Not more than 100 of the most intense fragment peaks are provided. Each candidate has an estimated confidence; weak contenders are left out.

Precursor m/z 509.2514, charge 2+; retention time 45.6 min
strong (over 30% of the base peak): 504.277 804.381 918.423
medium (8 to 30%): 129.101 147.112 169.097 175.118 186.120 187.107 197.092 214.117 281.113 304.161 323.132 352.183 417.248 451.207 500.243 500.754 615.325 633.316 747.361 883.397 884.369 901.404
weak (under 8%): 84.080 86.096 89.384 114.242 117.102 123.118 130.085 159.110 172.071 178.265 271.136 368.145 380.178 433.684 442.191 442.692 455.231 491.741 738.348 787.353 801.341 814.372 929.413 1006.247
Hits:
* VNGNESLER (prob. 99%)
PTMs: none
Elemental formula: C40H68N14O17
Theoretical neutral mass: 1016.4887 Da
Precursor error: -0.4 ppm
Cleavages seen: 8 of 8
Labelled peaks:
| m/z | ion |
|---|---|
| 86.096 | immonium L/I |
| 172.071 | int(NG) |
| 175.118 | y1 |
| 186.120 | a2 |
| 197.092 | b2-NH3 |
| 214.117 | b2 |
| 271.136 | b3 |
| 304.161 | y2 |
| 417.248 | y3 |
| 451.207 | y8-NH3 2+ |
| 500.243 | parent-H2O 2+ |
| 504.277 | y4 |
| 633.316 | y5 |
| 747.361 | y6 |
| 787.353 | y7-NH3 |
| 804.381 | y7 |
| 901.404 | y8-NH3 |
| 918.423 | y8 |

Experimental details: Sample conditions: organism: Saccharomyces cerevisiae. The digestion used trypsin. Precursor fragmentation: HCD.